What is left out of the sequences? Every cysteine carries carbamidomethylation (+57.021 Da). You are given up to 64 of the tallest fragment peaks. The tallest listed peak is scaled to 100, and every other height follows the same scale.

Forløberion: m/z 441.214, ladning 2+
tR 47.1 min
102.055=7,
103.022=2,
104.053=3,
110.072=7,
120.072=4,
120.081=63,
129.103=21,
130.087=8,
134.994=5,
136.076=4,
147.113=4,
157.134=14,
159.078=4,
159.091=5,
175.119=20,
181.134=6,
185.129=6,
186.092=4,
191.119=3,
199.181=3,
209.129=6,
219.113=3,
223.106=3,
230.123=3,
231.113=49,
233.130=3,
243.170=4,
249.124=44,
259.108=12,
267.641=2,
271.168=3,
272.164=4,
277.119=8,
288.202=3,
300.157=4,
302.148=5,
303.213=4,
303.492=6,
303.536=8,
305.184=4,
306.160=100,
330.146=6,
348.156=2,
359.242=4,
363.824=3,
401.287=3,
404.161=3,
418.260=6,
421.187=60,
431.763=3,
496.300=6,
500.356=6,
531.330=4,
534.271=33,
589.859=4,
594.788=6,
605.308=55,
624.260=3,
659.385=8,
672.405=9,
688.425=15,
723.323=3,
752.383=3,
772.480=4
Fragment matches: a(1)+ = 102.06, M immonium = 104.05, F immonium = 120.08, AL-CO internal = 157.13, y(1)+ = 175.12, AL internal = 185.13, FA-CO internal = 191.12, FA internal = 219.11, a(2)+ = 249.12, b(2)-H2O+ = 259.11, y(4)++ = 267.64, b(2)+ = 277.12, ALD internal = 300.16, y(2)+ = 306.16, b(3)-H2O+ = 330.15, b(3)+ = 348.16, y(3)-NH3+ = 404.16, y(3)+ = 421.19, y(4)+ = 534.27, y(5)+ = 605.31, y(6)+ = 752.38
Match: EFALDMR
Certainty: high
Also possible: none
Modified residues: none
Calculated mass: 880.4113 Da
Observed mass: 880.413 Da
Residues whose order the peaks leave open: none

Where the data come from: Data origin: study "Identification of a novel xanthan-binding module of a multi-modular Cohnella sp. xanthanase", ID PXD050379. The specimen is from Cohnella sp. Recorded for this sample: strain: 56 VKM B-36720; genome: JAZDQE000000000; material: culture supernatant (secretome); extract: in-gel tryptic digest. Proteolytic enzyme: trypsin. How were the spectra acquired? On Q Exactive HF, using HCD.